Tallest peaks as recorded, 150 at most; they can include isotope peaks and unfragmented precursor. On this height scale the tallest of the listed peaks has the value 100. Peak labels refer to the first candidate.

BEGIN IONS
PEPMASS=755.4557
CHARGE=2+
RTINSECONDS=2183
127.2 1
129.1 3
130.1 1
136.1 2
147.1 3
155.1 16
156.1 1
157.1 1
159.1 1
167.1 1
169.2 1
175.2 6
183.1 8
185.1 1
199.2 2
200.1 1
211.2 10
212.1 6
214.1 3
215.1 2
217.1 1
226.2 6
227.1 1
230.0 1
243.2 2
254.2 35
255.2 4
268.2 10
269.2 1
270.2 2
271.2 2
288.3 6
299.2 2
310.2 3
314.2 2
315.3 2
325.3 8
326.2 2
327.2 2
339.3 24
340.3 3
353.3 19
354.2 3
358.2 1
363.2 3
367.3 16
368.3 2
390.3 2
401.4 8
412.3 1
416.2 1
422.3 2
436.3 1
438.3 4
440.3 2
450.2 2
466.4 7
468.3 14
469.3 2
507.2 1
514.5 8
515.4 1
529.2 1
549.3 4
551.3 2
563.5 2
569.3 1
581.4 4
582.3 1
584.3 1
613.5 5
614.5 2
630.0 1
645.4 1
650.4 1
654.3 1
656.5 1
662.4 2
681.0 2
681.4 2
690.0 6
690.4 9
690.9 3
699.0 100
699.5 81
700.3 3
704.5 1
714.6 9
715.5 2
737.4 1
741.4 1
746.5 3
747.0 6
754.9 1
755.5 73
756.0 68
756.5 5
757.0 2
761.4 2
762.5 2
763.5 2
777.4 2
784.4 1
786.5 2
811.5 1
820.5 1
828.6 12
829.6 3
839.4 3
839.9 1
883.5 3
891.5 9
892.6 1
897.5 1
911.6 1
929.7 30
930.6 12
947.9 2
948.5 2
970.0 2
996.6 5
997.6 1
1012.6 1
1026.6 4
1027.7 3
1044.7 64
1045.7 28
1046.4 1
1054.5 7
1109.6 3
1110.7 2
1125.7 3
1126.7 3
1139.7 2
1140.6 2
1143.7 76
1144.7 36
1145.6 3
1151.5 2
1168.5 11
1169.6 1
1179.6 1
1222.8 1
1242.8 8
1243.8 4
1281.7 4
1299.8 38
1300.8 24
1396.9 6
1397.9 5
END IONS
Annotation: y13²⁺ 699.0; y10 1143.7; y9 1044.7; y12 1299.8; y10 isotope 1144.7; y8 929.7; y9 isotope 1045.7; a4 339.3; y12 isotope 1300.8; b4 367.3; y8 isotope 930.6; y7 828.6; b3 268.2; b2 211.2; y6 714.6; a2 183.1; y11 1242.8; y4 514.5; y3 401.4; b5 466.4; y1 175.2; y2 288.3; y13 1396.9; y5 613.5; b10 996.6; y13 isotope 1397.9; b6 581.4; y11 isotope 1243.8; a5 438.3; y9-H2O 1026.6; y7 isotope 829.6; prec-H2O²⁺ 746.5; y10-NH3 1126.7; b11 1109.6; y10-H2O 1125.7; y6 isotope 715.5; b4 isotope 368.3; y5 isotope 614.5; b11 isotope 1110.7; y4 isotope 515.4; b10 isotope 997.6; b6 isotope 582.3
Best hit: IPGVVDTNTVIILR
Estimated confidence: very high, 99%
Modified residues: none
Chemical formula: C68H120N18O20
Theoretical neutral mass: 1508.8926 Da
Mass error: +2.8 ppm
Share of listed intensity explained: 52%
Bond coverage: 13 of 13
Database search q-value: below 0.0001
Protein: Transcriptional regulator, AsnC family (Nmar_1292, A9A1K9)
Location: 123-136
Species: Nitrosopumilus maritimus

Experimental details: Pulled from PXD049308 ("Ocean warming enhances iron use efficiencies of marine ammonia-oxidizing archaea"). The sample was obtained from Nitrosopumilus maritimus SCM1. Experimental condition: strain: SCM1; material: whole cells; medium: trace metal clean medium with 1 mM ammonia. The peptides result from digestion with trypsin. Instrument: Orbitrap Fusion. Fragment m/z values are accurate only to about 0.5.